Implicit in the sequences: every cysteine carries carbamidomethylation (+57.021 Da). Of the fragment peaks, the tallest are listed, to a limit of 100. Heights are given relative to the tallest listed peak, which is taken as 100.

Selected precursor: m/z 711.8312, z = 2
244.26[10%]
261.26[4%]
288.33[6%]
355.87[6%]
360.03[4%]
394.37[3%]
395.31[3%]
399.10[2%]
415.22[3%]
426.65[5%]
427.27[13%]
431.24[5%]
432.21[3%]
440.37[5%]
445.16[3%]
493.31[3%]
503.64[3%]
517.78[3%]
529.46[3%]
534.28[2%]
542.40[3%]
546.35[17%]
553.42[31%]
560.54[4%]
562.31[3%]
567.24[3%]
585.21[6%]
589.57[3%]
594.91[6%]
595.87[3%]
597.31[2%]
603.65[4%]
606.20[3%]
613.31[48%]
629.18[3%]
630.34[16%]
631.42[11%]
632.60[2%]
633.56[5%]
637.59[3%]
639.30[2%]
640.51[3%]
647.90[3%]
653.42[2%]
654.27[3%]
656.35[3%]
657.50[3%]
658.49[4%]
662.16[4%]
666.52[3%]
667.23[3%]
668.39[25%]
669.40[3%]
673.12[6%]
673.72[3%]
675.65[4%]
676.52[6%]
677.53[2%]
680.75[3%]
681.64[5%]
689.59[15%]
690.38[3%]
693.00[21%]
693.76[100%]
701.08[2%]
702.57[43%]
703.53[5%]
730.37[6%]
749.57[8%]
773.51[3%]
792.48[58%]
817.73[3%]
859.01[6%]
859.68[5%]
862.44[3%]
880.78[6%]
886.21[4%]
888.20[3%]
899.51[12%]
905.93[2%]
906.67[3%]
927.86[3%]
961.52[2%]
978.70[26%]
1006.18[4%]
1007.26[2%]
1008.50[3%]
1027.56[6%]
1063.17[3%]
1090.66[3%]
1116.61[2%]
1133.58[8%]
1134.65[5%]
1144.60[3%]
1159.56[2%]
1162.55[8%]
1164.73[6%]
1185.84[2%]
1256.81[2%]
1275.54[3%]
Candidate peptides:
#1 EEDAWVFDAVNK, 0.99
Formula: C64H91N15O22; Monoisotopic mass: 1421.6463 Da; Mass error: +1.1 ppm; Intensity explained: 46%; Bond coverage: 7 of 11; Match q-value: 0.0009; Neutral mass: 1421.648 Da
Peak annotations:
y2-NH3	244.26
y2	261.26
b4-H2O	427.27
y4	431.24
b4	445.16
y5	546.35
b5-H2O	613.31
y6	693.76
precursor-H2O^2+	702.57
b6	730.37
y7	792.48
y8-NH3	961.52
y8	978.70
b10-H2O	1144.60
b10	1162.55
y10	1164.73

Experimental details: Species: Saccharomyces cerevisiae. Conditions of this sample: run type: fraction series; material: daughter cells; time: one synchronized cell cycle from virgin G1 cells; fraction: 1. The protease used was trypsin. Run on LTQ Orbitrap. Expect fragment mass errors of up to 0.5 m/z.